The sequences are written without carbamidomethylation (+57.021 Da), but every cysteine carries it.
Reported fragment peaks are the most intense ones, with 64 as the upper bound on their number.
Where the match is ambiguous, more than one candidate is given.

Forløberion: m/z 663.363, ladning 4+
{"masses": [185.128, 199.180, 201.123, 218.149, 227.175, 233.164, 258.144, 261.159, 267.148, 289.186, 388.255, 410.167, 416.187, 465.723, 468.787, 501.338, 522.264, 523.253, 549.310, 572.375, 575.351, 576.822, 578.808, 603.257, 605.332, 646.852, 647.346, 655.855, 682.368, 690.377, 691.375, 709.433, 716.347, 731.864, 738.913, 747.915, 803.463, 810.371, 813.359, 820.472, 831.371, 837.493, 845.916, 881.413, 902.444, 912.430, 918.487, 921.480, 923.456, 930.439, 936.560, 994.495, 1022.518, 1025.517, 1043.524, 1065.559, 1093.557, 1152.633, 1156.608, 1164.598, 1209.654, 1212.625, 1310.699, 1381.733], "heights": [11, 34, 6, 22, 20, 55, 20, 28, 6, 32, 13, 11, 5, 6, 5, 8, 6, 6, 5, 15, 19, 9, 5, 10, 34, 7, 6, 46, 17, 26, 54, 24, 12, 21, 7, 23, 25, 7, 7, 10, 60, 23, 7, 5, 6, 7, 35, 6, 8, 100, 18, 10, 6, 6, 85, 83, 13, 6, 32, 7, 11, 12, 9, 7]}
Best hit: KETEDLDVIIIATGSEVQHALVAAK (99%)
Modifications: none
Monoisotopic mass: 2649.4225 Da
Backbone bonds with an ion: 19 of 24
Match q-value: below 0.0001
Neutral mass: 2649.423 Da
Peak annotations: 185.128 -> int. IA, 199.180 -> int. II-CO, 201.123 -> y2-NH3, 218.149 -> y2, 227.175 -> int. II, 258.144 -> b2, 289.186 -> y3, 388.255 -> y4, 416.187 -> b7++, 465.723 -> b8++, 468.787 -> y9++, 501.338 -> y5, 522.264 -> b9++, 572.375 -> y6, 576.822 -> y11++, 578.808 -> b10++, 603.257 -> b5, 605.332 -> y12++, 646.852 -> y13-H2O++, 647.346 -> y13-NH3++, 655.855 -> y13++, 682.368 -> y14-H2O++, 691.375 -> y14++, 709.433 -> y7, 716.347 -> b6, 738.913 -> y15-H2O++, 747.915 -> y15++, 813.359 -> b7-H2O, 820.472 -> y8-NH3, 831.371 -> b7, 837.493 -> y8, 902.444 -> a8, 912.430 -> b8-H2O, 930.439 -> b8, 936.560 -> y9, 1025.517 -> b9-H2O, 1043.524 -> b9, 1152.633 -> y11, 1156.608 -> b10, 1209.654 -> y12, 1310.699 -> y13, 1381.733 -> y14

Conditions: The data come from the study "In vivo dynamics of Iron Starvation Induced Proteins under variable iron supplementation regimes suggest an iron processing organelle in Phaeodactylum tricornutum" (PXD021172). The sample originates from Phaeodactylum tricornutum. The sample: material: cells. Cleavage enzyme: trypsin. The mass spectrometer used for acquisition was Q Exactive Plus.